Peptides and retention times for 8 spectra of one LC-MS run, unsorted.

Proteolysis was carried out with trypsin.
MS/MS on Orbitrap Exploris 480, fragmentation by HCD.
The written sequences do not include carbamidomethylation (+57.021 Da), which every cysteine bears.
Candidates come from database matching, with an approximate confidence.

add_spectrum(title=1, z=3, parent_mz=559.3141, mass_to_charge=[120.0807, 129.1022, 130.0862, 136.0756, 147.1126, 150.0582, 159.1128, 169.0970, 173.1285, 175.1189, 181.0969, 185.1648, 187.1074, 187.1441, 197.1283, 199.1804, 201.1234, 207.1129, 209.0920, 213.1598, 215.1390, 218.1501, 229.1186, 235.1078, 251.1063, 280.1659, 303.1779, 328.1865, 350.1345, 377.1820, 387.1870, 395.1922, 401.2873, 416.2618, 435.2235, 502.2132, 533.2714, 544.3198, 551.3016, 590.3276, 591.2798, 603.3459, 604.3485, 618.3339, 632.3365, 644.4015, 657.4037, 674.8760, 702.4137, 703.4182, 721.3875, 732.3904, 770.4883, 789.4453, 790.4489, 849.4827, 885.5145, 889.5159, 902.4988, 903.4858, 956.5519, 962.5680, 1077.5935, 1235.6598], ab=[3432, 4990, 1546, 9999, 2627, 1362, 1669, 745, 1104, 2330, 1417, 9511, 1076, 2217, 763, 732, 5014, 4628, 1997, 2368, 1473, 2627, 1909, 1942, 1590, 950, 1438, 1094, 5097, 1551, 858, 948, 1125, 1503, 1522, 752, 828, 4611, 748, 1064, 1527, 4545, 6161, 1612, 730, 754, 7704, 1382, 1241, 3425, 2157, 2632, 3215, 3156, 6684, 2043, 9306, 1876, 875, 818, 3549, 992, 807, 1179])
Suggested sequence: VIDLGTDIKAEGFVAK, 99%
Fragment annotation: 147.1126 (y1 +K) | 218.1501 (y2 +A) | 159.1128 (y3++ +V) | 721.3875 (y7) | 849.4827 (y8 +K) | 962.5680 (y9 +I) | 1077.5935 (y10 +D) | 1235.6598 (y12 +GT) | 618.3339 (y12++) | 674.8760 (y13++ +L) | 732.3904 (y14++ +D) | 213.1598 (b2 +VI) | 328.1865 (b3 +D) | 129.1022 (y1-H2O) | 130.0862 (y1-NH3) | 201.1234 (y2-NH3) | 632.3365 (y6-H2O) | 185.1648 (a2) | 387.1870 (DLGT internal) | 120.0807 (immonium F)
Elution time: 60.0 minutes

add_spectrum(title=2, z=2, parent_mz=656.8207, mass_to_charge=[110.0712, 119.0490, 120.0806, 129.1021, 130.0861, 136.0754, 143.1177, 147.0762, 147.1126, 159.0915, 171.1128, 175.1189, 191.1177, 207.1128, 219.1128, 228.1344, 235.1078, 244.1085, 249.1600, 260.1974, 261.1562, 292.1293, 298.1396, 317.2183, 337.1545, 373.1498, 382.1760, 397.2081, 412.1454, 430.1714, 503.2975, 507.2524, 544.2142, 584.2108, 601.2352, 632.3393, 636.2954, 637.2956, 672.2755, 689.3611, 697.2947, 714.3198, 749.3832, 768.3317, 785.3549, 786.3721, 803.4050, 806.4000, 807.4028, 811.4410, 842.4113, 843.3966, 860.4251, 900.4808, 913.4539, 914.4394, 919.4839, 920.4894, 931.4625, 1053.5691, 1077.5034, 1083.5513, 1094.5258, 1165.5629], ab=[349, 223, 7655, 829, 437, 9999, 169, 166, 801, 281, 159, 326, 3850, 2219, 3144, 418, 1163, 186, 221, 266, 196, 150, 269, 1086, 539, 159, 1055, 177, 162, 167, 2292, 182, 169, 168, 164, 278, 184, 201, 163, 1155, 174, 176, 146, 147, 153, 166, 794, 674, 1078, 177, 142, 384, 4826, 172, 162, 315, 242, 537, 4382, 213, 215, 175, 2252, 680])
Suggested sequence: FAYAGNGEWGLK, 99%
Fragment annotation: 147.1126 (y1 +K) | 260.1974 (y2 +L) | 317.2183 (y3 +G) | 503.2975 (y4 +W) | 632.3393 (y5 +E) | 689.3611 (y6 +G) | 803.4050 (y7 +N) | 860.4251 (y8 +G) | 931.4625 (y9 +A) | 1094.5258 (y10 +Y) | 1165.5629 (y11 +A) | 219.1128 (b2 +FA) | 382.1760 (b3 +Y) | 129.1021 (y1-H2O) | 130.0861 (y1-NH3) | 786.3721 (y7-NH3) | 842.4113 (y8-H2O) | 843.3966 (y8-NH3) | 913.4539 (y9-H2O) | 914.4394 (y9-NH3) | 1077.5034 (y10-NH3) | 191.1177 (a2) | 143.1177 (GL-CO internal) | 171.1128 (GL internal) | 207.1128 (AY-CO internal) | 235.1078 (AY internal) | 244.1085 (WG internal) | 292.1293 (YAG internal) | 373.1498 (GEW internal) | 430.1714 (GEWG internal) | 120.0806 (immonium F) | 136.0754 (immonium Y) | 159.0915 (immonium W)
Likely also present: GGLYLGLESASSR (2+), giving 175.1189 (y1) | 228.1344 (b3) | 507.2524 (y5) | 636.2954 (y6) | 749.3832 (y7) | 806.4000 (y8) | 919.4839 (y9)
Elution time: 58.6 minutes

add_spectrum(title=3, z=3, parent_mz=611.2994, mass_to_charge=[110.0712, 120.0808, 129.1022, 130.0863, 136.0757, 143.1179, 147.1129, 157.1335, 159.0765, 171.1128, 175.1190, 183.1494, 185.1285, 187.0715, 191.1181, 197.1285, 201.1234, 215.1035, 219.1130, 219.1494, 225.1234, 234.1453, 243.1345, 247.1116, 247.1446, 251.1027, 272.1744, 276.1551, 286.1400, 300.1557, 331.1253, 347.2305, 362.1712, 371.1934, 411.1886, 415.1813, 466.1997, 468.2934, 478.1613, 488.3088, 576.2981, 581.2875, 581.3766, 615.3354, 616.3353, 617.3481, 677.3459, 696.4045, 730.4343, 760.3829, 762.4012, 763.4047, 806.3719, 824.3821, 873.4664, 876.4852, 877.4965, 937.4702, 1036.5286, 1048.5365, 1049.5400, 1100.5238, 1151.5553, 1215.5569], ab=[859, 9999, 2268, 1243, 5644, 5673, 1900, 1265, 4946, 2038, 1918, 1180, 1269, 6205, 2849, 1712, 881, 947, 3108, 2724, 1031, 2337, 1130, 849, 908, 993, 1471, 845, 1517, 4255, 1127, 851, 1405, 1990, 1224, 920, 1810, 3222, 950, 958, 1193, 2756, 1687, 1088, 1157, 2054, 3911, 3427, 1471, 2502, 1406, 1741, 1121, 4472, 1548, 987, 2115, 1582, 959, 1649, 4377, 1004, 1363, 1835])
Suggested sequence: DALAFVDYLM[+15.9949]TNDISK, 99%
Fragment annotation: 147.1129 (y1 +K) | 234.1453 (y2 +S) | 347.2305 (y3 +I) | 576.2981 (y5 +ND) | 677.3459 (y6 +T) | 824.3821 (y7 +M[+15.9949]) | 937.4702 (y8 +L) | 1100.5238 (y9 +Y) | 1215.5569 (y10 +D) | 187.0715 (b2 +DA) | 300.1557 (b3 +L) | 371.1934 (b4 +A) | 129.1022 (y1-H2O) | 130.0863 (y1-NH3) | 760.3829 (y7-CH4SO) | 806.3719 (y7-H2O) | 873.4664 (y8-CH4SO) | 1036.5286 (y9-CH4SO) | 1151.5553 (y10-CH4SO) | 159.0765 (a2) | 157.1335 (AL-CO internal) | 185.1285 (AL internal) | 191.1181 (AF-CO internal) | 201.1234 (IS internal) | 215.1035 (VD internal) | 219.1130 (AF internal) | 219.1494 (FV-CO internal) | 247.1446 (FV internal) | 331.1253 (TND internal) | 362.1712 (FVD internal) | 478.1613 (M[+15.9949]TND internal) | 120.0808 (immonium F) | 136.0757 (immonium Y)
Elution time: 73.4 minutes

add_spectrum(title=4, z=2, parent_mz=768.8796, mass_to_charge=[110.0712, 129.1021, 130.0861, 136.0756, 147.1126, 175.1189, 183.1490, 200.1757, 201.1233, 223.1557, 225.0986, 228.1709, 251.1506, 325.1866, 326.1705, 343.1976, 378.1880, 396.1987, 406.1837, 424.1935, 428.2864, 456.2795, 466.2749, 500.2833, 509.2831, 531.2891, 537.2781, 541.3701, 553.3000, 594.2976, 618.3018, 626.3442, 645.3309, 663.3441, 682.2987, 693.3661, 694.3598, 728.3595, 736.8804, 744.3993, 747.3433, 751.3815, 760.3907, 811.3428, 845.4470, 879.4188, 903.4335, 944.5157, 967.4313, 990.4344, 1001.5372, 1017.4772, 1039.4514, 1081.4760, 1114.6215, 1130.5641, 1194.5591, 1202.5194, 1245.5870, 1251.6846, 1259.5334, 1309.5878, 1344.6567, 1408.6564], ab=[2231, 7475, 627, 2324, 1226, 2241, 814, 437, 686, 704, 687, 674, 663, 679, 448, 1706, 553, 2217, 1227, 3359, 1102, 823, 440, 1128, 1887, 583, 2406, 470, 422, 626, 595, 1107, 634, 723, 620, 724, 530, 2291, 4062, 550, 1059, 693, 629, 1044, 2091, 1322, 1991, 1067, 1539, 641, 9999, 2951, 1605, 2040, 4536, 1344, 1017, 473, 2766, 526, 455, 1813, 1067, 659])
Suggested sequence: KVDINGVECM[+15.9949]ISR, 99%
Fragment annotation: 175.1189 (y1 +R) | 682.2987 (y5) | 811.3428 (y6 +E) | 967.4313 (y8 +GV) | 1081.4760 (y9 +N) | 1194.5591 (y10 +I) | 1309.5878 (y11 +D) | 1408.6564 (y12 +V) | 228.1709 (b2 +KV) | 343.1976 (b3 +D) | 456.2795 (b4 +I) | 618.3018 (y5-CH4SO) | 747.3433 (y6-CH4SO) | 903.4335 (y8-CH4SO) | 1017.4772 (y9-CH4SO) | 1130.5641 (y10-CH4SO) | 1245.5870 (y11-CH4SO) | 1344.6567 (y12-CH4SO) | 325.1866 (b3-H2O) | 326.1705 (b3-NH3) | 553.3000 (b5-NH3) | 200.1757 (a2) | 428.2864 (a4) | 736.8804 (p-CH4SO++)
Elution time: 49.8 minutes

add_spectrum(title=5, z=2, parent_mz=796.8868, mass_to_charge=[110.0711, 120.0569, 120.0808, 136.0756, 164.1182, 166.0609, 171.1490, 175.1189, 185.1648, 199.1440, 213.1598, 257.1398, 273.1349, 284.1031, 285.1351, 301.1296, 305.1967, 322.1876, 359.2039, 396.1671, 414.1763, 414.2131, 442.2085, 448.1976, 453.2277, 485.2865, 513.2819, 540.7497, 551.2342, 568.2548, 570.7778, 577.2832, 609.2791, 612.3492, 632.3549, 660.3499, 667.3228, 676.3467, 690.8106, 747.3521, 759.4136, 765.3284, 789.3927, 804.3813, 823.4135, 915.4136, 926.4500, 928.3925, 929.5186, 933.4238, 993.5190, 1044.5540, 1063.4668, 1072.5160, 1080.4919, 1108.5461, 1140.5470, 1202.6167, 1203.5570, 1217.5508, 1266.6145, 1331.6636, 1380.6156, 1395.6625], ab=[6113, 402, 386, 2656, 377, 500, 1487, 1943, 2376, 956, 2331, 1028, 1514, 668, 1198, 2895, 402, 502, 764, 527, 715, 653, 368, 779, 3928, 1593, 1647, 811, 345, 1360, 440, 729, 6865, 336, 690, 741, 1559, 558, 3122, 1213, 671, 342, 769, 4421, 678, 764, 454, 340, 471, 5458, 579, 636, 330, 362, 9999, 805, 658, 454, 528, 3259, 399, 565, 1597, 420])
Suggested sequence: VLYHFEHVDMFR, 99%
Fragment annotation: 175.1189 (y1 +R) | 322.1876 (y2 +F) | 453.2277 (y3 +M) | 568.2548 (y4 +D) | 667.3228 (y5 +V) | 804.3813 (y6 +H) | 933.4238 (y7 +E) | 1080.4919 (y8 +F) | 540.7497 (y8++) | 1217.5508 (y9 +H) | 609.2791 (y9++) | 1380.6156 (y10 +Y) | 690.8106 (y10++) | 747.3521 (y11++ +L) | 213.1598 (b2 +VL) | 513.2819 (b4 +YH) | 660.3499 (b5 +F) | 789.3927 (b6 +E) | 926.4500 (b7 +H) | 1140.5470 (b9 +VD) | 570.7778 (b9++) | 915.4136 (y7-H2O) | 1063.4668 (y8-NH3) | 185.1648 (a2) | 485.2865 (a4) | 632.3549 (a5) | 257.1398 (HF-CO internal) | 273.1349 (YH-CO internal) | 285.1351 (HF internal) | 301.1296 (YH internal) | 396.1671 (HFE-H2O internal) | 414.1763 (HFE internal) | 414.2131 (LYH internal) | 448.1976 (YHF internal) | 551.2342 (HFEH internal) | 110.0711 (immonium H) | 120.0808 (immonium F) | 136.0756 (immonium Y)
Likely also present: VVEGTNGLFVAM[+15.9949]PSR (2+), giving 199.1440 (b2) | 359.2039 (y3) | 676.3467 (y6) | 823.4135 (y7) | 993.5190 (y9) | 1331.6636 (b13)
Elution time: 57.3 minutes

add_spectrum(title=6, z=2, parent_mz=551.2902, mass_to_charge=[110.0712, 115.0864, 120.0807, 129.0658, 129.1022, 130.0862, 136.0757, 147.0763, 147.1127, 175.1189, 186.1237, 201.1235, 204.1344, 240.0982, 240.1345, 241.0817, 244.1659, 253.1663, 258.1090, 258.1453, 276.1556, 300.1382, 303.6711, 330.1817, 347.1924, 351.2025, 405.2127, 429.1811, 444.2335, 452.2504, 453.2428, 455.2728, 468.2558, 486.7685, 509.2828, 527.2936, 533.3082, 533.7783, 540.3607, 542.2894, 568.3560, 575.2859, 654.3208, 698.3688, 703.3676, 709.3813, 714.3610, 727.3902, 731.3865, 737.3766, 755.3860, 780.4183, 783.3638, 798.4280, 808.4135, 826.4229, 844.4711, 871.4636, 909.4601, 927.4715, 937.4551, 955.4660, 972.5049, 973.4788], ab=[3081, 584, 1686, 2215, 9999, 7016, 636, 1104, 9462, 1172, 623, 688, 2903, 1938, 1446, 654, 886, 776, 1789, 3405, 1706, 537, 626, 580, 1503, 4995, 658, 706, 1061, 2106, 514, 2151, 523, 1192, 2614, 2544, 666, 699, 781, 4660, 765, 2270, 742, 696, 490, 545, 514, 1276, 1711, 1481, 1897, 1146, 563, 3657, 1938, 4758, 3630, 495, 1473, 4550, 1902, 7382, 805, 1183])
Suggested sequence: EQLRPMAEK, 99%
Fragment annotation: 147.1127 (y1 +K) | 276.1556 (y2 +E) | 347.1924 (y3 +A) | 575.2859 (y5 +PM) | 731.3865 (y6 +R) | 844.4711 (y7 +L) | 486.7685 (y8++ +Q) | 258.1090 (b2 +EQ) | 527.2936 (b4 +LR) | 755.3860 (b6 +PM) | 826.4229 (b7 +A) | 955.4660 (b8 +E) | 129.1022 (y1-H2O) | 130.0862 (y1-NH3) | 258.1453 (y2-H2O) | 714.3610 (y6-NH3) | 240.0982 (b2-H2O) | 241.0817 (b2-NH3) | 509.2828 (b4-H2O) | 303.6711 (b5-H2O++) | 737.3766 (b6-H2O) | 808.4135 (b7-H2O) | 937.4551 (b8-H2O) | 727.3902 (a6) | 798.4280 (a7) | 927.4715 (a8) | 542.2894 (p-H2O++) | 300.1382 (PMA internal) | 429.1811 (PMAE internal)
Elution time: 36.9 minutes

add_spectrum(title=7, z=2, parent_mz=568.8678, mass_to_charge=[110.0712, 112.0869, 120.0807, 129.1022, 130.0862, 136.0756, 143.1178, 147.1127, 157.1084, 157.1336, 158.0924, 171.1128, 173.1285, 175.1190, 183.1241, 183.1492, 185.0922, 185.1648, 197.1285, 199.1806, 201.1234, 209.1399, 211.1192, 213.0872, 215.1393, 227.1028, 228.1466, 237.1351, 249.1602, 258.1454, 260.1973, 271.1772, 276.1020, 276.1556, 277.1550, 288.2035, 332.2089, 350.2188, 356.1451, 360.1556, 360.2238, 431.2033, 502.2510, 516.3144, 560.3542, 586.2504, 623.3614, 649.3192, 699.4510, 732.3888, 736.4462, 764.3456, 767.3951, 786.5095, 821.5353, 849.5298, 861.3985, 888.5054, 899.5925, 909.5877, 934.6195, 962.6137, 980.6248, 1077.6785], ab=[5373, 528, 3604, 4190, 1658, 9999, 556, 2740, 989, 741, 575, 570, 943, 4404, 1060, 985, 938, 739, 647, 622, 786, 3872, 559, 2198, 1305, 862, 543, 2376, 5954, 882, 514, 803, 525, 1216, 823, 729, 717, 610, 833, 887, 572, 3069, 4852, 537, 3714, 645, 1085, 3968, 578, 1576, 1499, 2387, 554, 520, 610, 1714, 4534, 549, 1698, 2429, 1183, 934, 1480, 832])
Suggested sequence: RAPINALLIR, 99%
Fragment annotation: 175.1190 (y1 +R) | 288.2035 (y2 +I) | 699.4510 (y6) | 909.5877 (y8 +PI) | 980.6248 (y9 +A) | 228.1466 (b2 +RA) | 623.3614 (b6) | 736.4462 (b7 +L) | 849.5298 (b8 +L) | 962.6137 (b9 +I) | 157.1084 (y1-H2O) | 158.0924 (y1-NH3) | 271.1772 (y2-NH3) | 211.1192 (b2-NH3) | 821.5353 (a8) | 934.6195 (a9) | 560.3542 (p-NH3++) | 112.0869 (immonium R-NH3)
Elution time: 55.9 minutes

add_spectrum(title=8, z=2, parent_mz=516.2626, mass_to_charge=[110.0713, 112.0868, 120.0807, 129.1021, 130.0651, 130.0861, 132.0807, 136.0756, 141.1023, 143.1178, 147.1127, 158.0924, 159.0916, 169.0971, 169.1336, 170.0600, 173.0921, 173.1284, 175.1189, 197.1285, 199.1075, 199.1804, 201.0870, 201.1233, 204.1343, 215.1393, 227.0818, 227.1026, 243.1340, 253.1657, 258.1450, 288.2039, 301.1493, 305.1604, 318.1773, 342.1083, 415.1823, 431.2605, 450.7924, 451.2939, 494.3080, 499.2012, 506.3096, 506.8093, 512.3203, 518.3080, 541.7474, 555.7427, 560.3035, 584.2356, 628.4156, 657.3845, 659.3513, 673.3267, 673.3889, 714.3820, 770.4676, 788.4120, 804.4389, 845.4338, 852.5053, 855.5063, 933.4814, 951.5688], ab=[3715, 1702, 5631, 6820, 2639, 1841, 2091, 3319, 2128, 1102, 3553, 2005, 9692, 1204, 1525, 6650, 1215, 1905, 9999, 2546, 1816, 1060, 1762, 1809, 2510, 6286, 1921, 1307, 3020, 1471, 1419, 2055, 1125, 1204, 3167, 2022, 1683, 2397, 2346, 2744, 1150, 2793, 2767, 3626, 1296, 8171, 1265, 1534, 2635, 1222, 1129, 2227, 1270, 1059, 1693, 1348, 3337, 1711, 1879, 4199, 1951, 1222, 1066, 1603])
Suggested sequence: WGDIEINGK, 99%
Fragment annotation: 147.1127 (y1 +K) | 204.1343 (y2 +G) | 318.1773 (y3 +N) | 431.2605 (y4 +I) | 560.3035 (y5 +E) | 673.3889 (y6 +I) | 788.4120 (y7 +D) | 845.4338 (y8 +G) | 129.1021 (y1-H2O) | 130.0861 (y1-NH3) | 301.1493 (y3-NH3) | 415.1823 (GDIE internal) | 159.0916 (immonium W)
Elution time: 54.1 minutes